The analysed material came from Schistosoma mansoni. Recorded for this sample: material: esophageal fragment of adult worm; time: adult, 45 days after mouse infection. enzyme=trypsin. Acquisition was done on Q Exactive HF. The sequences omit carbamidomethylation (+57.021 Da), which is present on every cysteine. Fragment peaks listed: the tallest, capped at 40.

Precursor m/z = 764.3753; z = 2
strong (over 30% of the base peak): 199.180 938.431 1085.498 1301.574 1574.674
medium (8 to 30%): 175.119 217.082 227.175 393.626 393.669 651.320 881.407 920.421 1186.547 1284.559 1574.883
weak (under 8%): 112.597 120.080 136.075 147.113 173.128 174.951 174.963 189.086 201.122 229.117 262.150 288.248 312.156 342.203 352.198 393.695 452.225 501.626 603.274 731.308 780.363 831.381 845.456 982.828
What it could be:
* ILDTFGTEAQYNR | 0.99
PTMs: none | Theoretical neutral mass: 1526.7365 Da | Precursor error: -0.3 ppm | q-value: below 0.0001 | Order taken from the database: A9-Q10, Y11-N12
Peaks accounted for:
mz,ion
938.431,y8
1085.498,y9
1301.574,y11
199.180,a2
651.320,y5
1186.547,y10
175.119,y1
227.175,b2
920.421,y8-18
881.407,y7
217.082,int. DT
780.363,y6
136.075,Imm-Y
120.080,Imm-F
342.203,b3
452.225,y3
201.122,int. LD-28
229.117,int. LD
189.086,int. DT-28